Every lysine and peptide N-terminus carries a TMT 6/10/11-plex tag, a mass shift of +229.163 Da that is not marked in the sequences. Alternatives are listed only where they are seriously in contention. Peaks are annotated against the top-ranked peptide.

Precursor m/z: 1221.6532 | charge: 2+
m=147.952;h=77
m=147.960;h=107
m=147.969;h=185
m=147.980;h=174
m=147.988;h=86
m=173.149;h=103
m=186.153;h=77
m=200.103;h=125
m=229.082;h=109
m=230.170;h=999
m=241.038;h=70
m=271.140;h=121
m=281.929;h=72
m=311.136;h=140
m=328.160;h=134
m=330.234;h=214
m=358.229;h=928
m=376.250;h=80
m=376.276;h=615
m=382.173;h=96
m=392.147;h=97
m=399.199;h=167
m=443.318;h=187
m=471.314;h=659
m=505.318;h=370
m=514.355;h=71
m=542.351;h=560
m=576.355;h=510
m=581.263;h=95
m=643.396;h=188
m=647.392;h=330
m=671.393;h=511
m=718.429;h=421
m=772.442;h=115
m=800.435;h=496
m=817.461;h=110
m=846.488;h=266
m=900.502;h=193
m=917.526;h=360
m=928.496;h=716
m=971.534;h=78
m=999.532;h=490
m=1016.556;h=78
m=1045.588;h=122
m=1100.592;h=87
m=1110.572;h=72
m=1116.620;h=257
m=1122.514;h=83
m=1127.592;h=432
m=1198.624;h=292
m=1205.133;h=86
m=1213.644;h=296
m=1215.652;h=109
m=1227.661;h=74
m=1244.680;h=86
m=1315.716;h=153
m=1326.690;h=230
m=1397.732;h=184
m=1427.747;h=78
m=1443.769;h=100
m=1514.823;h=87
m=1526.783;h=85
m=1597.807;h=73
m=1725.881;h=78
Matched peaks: int. QA 200.103, tag ion 230.170, int. AQA 271.140, int. QAQ 328.160, a1 330.234, b1 358.229, y1 376.276, int. QAQA 399.199, a2 443.318, b2 471.314, y2 505.318, a3 514.355, b3 542.351, y3 576.355, a4 643.396, y4 647.392, b4 671.393, y5 718.429, a5 772.442, b5 800.435, y6 846.488, y7-NH3 900.502, y7 917.526, b6 928.496, a7 971.534, b7 999.532, y8 1045.588, b8-NH3 1110.572, y9 1116.620, b8 1127.592, b9 1198.624, y10-NH3 1227.661, y10 1244.680, y11 1315.716, b10 1326.690, b11 1397.732, y12 1443.769, y13 1514.823
Top candidate: QLAEEQAQAQAQAQAAAEK
Confidence in the match: 99%
Mods: only the fixed ones
Chemical formula: C97[13C]8H174N28[15N]2O36
Theoretical neutral mass: 2441.2916 Da
Precursor mass error: +0.1 ppm
Backbone bonds with an ion: 18 of 18
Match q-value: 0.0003
Measured neutral mass: 2441.292 Da

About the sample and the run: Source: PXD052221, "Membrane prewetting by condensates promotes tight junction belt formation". The sample was sourced from Canis lupus familiaris. Time-resolved APEX2 proximity proteomics of ZO-1 in MDCK-II cells after a calcium switch, to follow how tight junction composition changes during belt assembly. Samples are compared with the calcium-depleted state (time zero) using TMT10plex labelling. Conditions of this sample: strain: MDCK-II. Enzyme used for proteolysis: trypsin. MS instrument: Orbitrap Fusion Lumos.